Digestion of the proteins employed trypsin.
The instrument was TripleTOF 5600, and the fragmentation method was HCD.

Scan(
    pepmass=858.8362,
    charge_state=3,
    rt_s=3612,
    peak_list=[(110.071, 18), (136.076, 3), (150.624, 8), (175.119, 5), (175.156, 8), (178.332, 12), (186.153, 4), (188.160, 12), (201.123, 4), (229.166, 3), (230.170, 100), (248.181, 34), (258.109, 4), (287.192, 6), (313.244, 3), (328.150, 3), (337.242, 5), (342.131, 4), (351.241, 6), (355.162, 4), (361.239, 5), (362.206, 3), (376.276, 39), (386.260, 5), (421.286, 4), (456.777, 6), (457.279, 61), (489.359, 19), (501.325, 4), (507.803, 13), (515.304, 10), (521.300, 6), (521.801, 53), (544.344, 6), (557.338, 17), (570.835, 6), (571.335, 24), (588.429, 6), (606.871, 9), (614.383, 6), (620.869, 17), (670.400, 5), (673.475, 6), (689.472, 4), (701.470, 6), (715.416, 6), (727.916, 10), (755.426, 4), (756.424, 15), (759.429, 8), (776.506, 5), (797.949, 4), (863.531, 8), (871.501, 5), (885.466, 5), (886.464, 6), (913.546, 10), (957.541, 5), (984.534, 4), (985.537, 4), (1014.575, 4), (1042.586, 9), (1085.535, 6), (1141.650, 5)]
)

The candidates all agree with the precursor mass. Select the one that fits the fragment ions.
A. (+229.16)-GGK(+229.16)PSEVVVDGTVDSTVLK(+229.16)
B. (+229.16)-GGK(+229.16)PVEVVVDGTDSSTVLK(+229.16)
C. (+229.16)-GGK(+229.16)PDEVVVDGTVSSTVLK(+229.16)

The answer is (+229.16)-GGK(+229.16)PDEVVVDGTVSSTVLK(+229.16), option C. b and y ions matched: 11 for A, 9 for B and 19 for C.

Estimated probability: 0.99
Identified fragments:
230.17  whole tag
457.28  b5^2
521.80  b6^2
376.28  y1
571.34  b7^2
489.36  y2
620.87  b8^2
756.42  b11^2
913.55  b5
727.92  b10^2
1042.59  b6
863.53  y6
673.48  a3
701.47  b3
588.43  y3
287.19  b1
351.24  b3^2
776.51  y5
1141.65  b7
670.40  b9^2
689.47  y4
985.54  b16-NH3^2
797.95  b12-H2O^2
201.12  internal-TV
342.13  internal-PDE